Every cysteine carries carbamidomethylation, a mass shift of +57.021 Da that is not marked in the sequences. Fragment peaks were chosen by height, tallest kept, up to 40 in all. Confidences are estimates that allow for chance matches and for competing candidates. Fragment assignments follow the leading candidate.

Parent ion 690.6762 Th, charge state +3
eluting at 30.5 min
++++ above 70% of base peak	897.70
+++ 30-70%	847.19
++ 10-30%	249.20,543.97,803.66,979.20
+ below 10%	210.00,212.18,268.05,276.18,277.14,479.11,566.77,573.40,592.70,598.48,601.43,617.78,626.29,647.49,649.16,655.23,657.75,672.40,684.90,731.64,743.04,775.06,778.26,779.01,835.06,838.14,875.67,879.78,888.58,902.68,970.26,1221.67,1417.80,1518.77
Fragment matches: y2 +TR at 276.18, y5 +PAE at 573.40, y6 +V at 672.40, y9^2+ +ERE at 543.97, y10^2+ +D at 601.43, y11^2+ +L at 657.75, y12^2+ +F at 731.64, y13^2+ +S at 775.06, y14^2+ +G at 803.66, y15^2+ +S at 847.19, y16^2+ +T at 897.70, y17^2+ +Y at 979.20, b2 +IY at 277.14, y15-H2O^2+ at 838.14, y16-H2O^2+ at 888.58, y17-H2O^2+ at 970.26, b11-H2O^2+ at 626.29, a2 at 249.20, prec-H2O^3+ at 684.90
Putative peptide: IYTSGSFLDEREVPAETR
Chance of being right: 99%
PTMs: none | Elemental formula: C90H140N24O32 | Calculated mass: 2069.0065 Da | Explained intensity: 81% | Neutral mass: 2069.007 Da | Order not fixed by the main ion series: E10-E12, P14-E16, T17-R18

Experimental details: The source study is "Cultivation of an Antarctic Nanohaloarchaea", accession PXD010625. The study cultivates the Antarctic nanohaloarchaeon Candidatus Nanohaloarchaeum antarcticus and shows it depends on the haloarchaeal host Halorubrum lacusprofundi. Proteomics of an enrichment co-culture rich in the nanohaloarchaeon assessed its metabolic pathways and the very large SPEARE protein. Protein from one culture was separated by gel electrophoresis into molecular-weight slices, and each slice was analysed. The sample: run type: fraction series; organism: Candidatus Nanohaloarchaeum antarcticus with Halorubrum lacusprofundi (enrichment co-culture); material: cells (whole cell protein extract); extract: SDS-PAGE gel slice, in-gel trypsin digest; fraction: gel slice 175-315 kDa. The peptides result from digestion with trypsin. Note that the instrument was Orbitrap Fusion Lumos. Fragment tolerance: 0.5 m/z.